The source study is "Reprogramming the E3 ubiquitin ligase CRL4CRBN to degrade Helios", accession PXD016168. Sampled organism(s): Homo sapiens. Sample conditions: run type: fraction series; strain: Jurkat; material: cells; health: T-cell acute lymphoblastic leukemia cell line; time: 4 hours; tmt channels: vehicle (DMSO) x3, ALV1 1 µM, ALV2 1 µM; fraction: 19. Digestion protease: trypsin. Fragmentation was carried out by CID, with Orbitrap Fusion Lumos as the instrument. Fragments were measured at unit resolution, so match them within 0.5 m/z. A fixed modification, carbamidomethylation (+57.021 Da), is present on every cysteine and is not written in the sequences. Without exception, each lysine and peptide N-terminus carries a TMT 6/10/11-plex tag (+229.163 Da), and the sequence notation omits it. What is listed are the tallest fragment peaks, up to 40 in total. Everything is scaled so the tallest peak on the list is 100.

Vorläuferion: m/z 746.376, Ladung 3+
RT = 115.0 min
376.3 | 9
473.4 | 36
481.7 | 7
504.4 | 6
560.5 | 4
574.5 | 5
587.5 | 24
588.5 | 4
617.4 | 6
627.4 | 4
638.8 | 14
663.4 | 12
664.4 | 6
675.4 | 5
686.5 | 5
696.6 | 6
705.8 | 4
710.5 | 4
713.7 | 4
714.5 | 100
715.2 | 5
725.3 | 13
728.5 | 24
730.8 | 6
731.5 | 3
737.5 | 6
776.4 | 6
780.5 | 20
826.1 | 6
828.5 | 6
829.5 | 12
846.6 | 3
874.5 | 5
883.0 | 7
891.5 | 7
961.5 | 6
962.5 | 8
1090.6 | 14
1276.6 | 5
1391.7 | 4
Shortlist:
- AFEEGQAQWDCVNPK	high, 99%
Elemental formula: C93[13C]8H151N23[15N]2O30S
Calculated mass: 2236.0988 Da
Matched intensity: 43%
Backbone bonds with an ion: 9 of 14
From protein: Copine-7 (CPNE7, Q9UBL6)
Order taken from the database: A1-Q6
Annotation:
376.3 | 9 "y(1)"
473.4 | 36 "y(2)"
481.7 | 7 "?"
504.4 | 6 "?"
560.5 | 4 "?"
574.5 | 5 "y(7)²⁺"
587.5 | 24 "y(3)"
588.5 | 4 "y(3) 13C"
617.4 | 6 "?"
627.4 | 4 "?"
638.8 | 14 "b(9)²⁺ or y(8)²⁺"
663.4 | 12 "?"
664.4 | 6 "?"
675.4 | 5 "?"
686.5 | 5 "y(4)"
696.6 | 6 "b(10)²⁺"
705.8 | 4 "?"
710.5 | 4 "?"
713.7 | 4 "?"
714.5 | 100 "?"
715.2 | 5 "?"
725.3 | 13 "?"
728.5 | 24 "?"
730.8 | 6 "?"
731.5 | 3 "?"
737.5 | 6 "?"
776.4 | 6 "b(11)²⁺"
780.5 | 20 "?"
826.1 | 6 "b(12)²⁺"
828.5 | 6 "y(5)-H2O"
829.5 | 12 "y(5)-NH3"
846.6 | 3 "y(5)"
874.5 | 5 "?"
883.0 | 7 "b(13)²⁺"
891.5 | 7 "b(6)"
961.5 | 6 "y(6)"
962.5 | 8 "b(7)"
1090.6 | 14 "b(8)"
1276.6 | 5 "b(9)"
1391.7 | 4 "b(10)"